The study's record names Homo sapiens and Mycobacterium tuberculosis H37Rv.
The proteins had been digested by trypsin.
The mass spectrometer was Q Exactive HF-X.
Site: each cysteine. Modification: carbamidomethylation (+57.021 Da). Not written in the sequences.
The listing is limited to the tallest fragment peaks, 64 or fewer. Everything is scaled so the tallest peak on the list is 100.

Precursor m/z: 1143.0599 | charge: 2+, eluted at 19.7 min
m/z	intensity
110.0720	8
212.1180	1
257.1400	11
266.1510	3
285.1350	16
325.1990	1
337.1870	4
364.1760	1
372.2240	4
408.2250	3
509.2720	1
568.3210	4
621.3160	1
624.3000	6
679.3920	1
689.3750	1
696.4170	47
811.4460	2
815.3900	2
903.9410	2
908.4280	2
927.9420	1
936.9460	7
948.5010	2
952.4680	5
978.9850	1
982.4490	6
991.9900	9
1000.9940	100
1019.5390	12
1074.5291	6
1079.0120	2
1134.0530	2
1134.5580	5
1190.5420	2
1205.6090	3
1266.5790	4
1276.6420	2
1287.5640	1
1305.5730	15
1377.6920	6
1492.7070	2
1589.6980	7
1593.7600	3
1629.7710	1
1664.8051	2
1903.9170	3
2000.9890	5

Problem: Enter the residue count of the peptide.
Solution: Its length is 23 residues.

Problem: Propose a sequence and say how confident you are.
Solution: HFPPAAATDTAADAHDPARPGAK (very strong)

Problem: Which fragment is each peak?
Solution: 372.2240 y4 | 696.4170 y7 | 811.4460 y8 | 948.5010 y9 | 1019.5390 y10 | 1134.5580 y11 | 1205.6090 y12 | 1276.6420 y13 | 1377.6920 y14 | 1492.7070 y15 | 1593.7600 y16 | 1664.8051 y17 | 903.9410 y19++ | 1903.9170 y20 | 952.4680 y20++ | 2000.9890 y21 | 1000.9940 y21++ | 1074.5291 y22++ | 285.1350 b2 | 621.3160 b6 | 908.4280 b9 | 1266.5790 b13 | 1589.6980 b16 | 679.3920 y7-NH3 | 991.9900 y21-H2O++ | 364.1760 b3-H2O | 257.1400 a2 | 1134.0530 precursor-H2O++ | 266.1510 PPA internal | 325.1990 PAR internal | 337.1870 PPAA internal | 408.2250 PPAAA internal | 509.2720 PPAAAT internal | 110.0720 imm H